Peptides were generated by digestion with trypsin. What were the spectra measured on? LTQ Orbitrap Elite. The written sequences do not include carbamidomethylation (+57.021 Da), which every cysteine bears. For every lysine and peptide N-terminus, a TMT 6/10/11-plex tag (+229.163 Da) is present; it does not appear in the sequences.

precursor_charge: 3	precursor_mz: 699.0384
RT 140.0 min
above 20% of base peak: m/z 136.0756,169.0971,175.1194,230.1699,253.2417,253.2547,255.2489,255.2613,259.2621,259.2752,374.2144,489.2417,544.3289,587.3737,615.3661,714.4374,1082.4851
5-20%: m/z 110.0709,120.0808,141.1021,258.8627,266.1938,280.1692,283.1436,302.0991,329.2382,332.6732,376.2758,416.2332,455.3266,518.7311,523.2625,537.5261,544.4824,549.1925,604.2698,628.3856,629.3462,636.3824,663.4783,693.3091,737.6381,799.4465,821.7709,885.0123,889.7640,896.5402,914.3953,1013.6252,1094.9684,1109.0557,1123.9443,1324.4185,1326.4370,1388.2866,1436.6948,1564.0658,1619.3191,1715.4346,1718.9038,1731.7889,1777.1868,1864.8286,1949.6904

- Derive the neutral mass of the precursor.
  The neutral mass is 2094.093 Da, from (m/z − 1.00728) × 3.

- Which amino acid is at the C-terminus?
  Arginine, i.e. R.

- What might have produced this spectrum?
  VTNAVVTVPAYFN(+0.98)DAQR, 99%

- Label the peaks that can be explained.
  - y1+ +R, 175.1194
- y3+ +AQ, 374.2144
- y4+ +D, 489.2417
- y5+ +N(+0.98), 604.2698
- y7+ +YF, 914.3953
- y9+ +PA, 1082.4851
- b1+ +V, 329.2382
- b3+ +TN, 544.3289
- b4+ +A, 615.3661
- b5+ +V, 714.4374
- b8+ +VTV, 1013.6252
- b7-H2O+, 896.5402
- a4+, 587.3737
- N(+0.98)DA internal, 302.0991
- immonium F, 120.0808
- immonium Y, 136.0756
- whole tag, 230.1699

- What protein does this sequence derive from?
  Endoplasmic reticulum chaperone BIP (MGAL_10B023961, A0A8B6FZ95), residues 159 to 175 (shared; other genes: 3).

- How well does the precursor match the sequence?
  The calculated m/z equals 699.0389; accordingly, the error equals -0.7 ppm.

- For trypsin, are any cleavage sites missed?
  It has none.

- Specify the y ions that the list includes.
  y1, y3, y4, y5, y7 and y9.